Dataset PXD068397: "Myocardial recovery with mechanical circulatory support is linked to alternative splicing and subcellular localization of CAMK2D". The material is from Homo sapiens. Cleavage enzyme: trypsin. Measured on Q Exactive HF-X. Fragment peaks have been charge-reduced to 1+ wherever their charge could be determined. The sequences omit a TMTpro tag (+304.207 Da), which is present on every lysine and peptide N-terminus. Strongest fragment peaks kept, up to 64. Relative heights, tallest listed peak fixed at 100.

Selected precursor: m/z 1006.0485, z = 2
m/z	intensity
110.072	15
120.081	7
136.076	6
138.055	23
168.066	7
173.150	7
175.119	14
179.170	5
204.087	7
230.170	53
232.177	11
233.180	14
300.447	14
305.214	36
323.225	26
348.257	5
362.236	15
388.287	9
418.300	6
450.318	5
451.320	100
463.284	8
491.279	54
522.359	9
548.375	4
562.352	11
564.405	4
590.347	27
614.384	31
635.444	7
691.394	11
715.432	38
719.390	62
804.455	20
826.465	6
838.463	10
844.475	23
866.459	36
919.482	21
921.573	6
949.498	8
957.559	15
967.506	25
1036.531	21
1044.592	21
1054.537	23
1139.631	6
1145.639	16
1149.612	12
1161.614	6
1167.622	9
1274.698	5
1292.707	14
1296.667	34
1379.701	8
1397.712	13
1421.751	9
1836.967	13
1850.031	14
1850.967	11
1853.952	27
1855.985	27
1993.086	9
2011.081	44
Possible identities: {"GEVEFTSLETYK": 0.99}
PTMs: only the fixed ones
Calculated mass: 2010.0807 Da
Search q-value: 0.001
Protein: D-beta-hydroxybutyrate dehydrogenase, mitochondrial (BDH1, Q02338)
Species: Homo sapiens
Observed mass: 2010.082 Da
Order taken from the database: none
Marked peaks:
mz,ion
120.08,imm. F
136.08,imm. Y
305.21,intact tag
362.24,b1+
451.32,y1+
463.28,a2+
491.28,b2+
562.35,a3+
590.35,b3+
614.38,y2+
691.39,a4+
715.43,y3+
719.39,b4+
826.47,y4-H2O+
838.46,a5+
844.48,y4+
866.46,b5+
949.50,b6-H2O+
957.56,y5+
967.51,b6+
1036.53,b7-H2O+
1044.59,y6+
1054.54,b7+
1139.63,a8+
1145.64,y7+
1149.61,b8-H2O+
1167.62,b8+
1274.70,y8-H2O+
1292.71,y8+
1296.67,b9+
1379.70,b10-H2O+
1397.71,b10+
1421.75,y9+
2011.08,precursor+